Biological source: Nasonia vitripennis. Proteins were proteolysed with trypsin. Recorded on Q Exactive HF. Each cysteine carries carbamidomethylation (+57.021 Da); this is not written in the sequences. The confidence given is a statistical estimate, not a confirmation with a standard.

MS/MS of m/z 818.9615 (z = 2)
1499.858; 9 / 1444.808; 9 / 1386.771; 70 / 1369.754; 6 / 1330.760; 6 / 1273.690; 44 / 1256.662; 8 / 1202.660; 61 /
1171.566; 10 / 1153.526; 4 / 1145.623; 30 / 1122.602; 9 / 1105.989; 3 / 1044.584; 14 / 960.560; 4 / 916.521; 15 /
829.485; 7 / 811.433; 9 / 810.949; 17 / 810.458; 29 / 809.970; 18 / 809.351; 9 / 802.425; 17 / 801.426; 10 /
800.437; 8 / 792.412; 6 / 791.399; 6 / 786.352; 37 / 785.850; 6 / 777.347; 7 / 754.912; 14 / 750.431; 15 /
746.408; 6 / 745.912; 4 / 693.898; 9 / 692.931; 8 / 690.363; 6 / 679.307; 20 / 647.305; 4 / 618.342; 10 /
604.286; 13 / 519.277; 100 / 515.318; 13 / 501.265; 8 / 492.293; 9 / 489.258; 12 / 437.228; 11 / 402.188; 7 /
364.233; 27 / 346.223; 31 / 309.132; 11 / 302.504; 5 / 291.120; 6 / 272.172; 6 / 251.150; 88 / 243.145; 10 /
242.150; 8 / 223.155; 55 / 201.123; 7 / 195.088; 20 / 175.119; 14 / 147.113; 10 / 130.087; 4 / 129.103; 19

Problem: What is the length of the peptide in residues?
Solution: 15 residues in total.

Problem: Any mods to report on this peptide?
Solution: No, none to report.

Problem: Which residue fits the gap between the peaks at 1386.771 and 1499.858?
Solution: The gap comes to 113.087. The residue that fits is leucine or isoleucine (L/I), residue mass 113.084.

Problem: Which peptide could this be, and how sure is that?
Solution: HLIQTQSSARPGLTK (almost certain, 99%)

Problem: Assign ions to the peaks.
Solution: 251.150 (b_2); 1386.771 (y_13); 223.155 (a_2); 1273.690 (y_12); 346.223 (b_3-H2O); 1145.623 (y_11); 810.458 (precursor-NH3++); 364.233 (b_3); 129.103 (y_1-H2O); 750.431 (y_14++); 916.521 (y_9); 1044.584 (y_10); 515.318 (y_5); 147.113 (y_1); 693.898 (y_13++); 1499.858 (y_14); 1122.602 (b_10); 492.293 (b_4); 1256.662 (y_12-NH3); 242.150 (int(IQ)); 829.485 (y_8); 746.408 (b_14++ isotope); 1369.754 (y_13-NH3); 791.399 (b_7-NH3); 745.912 (b_14++); 130.087 (y_1-NH3)
Another precursor seems to contribute: GHNKPITVLTTSQDK (2+, m/z 819.95): 195.088 (b_2); 309.132 (b_3); 437.228 (b_4); 792.412 (y_7); 960.560 (b_9); 1202.660 (y_11); 1330.760 (y_12); 1444.808 (y_13)